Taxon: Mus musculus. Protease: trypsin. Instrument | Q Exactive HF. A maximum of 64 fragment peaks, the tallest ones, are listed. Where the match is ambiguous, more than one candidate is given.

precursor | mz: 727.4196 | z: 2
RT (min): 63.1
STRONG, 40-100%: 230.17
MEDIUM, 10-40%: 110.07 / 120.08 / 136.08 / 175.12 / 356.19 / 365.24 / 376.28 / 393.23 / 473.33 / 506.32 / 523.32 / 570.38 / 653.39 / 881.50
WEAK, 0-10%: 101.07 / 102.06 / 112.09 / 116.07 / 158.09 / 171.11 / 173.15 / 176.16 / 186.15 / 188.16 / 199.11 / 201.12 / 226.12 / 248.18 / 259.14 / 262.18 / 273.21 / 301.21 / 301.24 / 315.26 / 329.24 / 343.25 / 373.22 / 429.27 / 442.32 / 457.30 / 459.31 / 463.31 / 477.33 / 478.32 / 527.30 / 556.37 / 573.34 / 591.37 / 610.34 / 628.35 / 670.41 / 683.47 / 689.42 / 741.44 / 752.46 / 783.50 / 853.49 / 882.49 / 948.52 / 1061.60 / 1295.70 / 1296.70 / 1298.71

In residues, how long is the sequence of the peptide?
Peptide length = 10 residues.

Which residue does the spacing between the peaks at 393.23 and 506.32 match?
Difference 113.09, in line with leucine or isoleucine (L/I) (residue mass 113.08).

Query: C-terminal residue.
The residue is arginine (R).

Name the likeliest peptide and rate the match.
(tmt)-YIFVEVTPTR
Chance of being right: 0.99

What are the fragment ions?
{"102.06": "imm E", "112.09": "imm R-17", "120.08": "imm F", "136.08": "imm Y", "158.09": "y1-17", "175.12": "y1", "230.17": "whole tag", "259.14": "y2-17", "356.19": "y3-17", "365.24": "a1", "373.22": "y3", "393.23": "b1", "478.32": "a2", "506.32": "b2", "573.34": "y5", "653.39": "b3", "752.46": "b4", "881.50": "b5", "948.52": "y8", "1061.60": "y9"}

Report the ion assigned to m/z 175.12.
The identity of the m/z 175.12 peak is y1: the last residue (R), charge 1+.

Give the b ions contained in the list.
b1, b2, b3, b4 and b5.

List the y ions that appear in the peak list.
y1, y3, y5, y8 and y9.